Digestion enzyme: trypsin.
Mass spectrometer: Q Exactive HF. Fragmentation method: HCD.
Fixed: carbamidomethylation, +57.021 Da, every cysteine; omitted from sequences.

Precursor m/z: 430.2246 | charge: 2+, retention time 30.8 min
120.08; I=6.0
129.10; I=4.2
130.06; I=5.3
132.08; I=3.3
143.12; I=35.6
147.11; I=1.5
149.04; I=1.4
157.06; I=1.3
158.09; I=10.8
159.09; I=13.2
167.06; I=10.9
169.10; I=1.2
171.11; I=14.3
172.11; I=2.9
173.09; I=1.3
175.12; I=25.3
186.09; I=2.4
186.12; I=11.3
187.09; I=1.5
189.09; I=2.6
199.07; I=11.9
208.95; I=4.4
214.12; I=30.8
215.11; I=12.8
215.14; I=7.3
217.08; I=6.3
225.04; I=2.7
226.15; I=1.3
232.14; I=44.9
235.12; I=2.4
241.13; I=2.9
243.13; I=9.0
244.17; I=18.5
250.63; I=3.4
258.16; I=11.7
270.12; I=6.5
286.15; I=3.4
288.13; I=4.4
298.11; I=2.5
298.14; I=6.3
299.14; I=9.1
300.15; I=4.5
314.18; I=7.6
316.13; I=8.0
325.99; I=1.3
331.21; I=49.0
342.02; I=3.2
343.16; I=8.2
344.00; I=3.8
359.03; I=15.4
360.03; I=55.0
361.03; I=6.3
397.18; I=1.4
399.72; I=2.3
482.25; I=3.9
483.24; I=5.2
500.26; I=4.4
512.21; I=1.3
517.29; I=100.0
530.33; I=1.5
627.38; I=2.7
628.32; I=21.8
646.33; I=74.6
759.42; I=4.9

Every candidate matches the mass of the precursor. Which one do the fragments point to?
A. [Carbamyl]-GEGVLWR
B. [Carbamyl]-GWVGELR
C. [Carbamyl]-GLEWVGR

C, [Carbamyl]-GLEWVGR. Matching the b and y ions to the spectrum gives 2 for A, 2 for B and 8 for C.

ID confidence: fairly confident, 90%
Marked peaks:
158.09,y1-NH3
159.09,imm(W)
175.12,y1
186.12,a2
214.12,b2
215.11,y2-NH3
215.14,int LE-CO
232.14,y2
243.13,int LE
250.63,y4-NH3²⁺
258.16,int WV-CO
286.15,int WV
288.13,int EW-CO
314.18,y3-NH3
316.13,int EW
331.21,y3
343.16,b3
500.26,y4-NH3
517.29,y4
646.33,y5
759.42,y6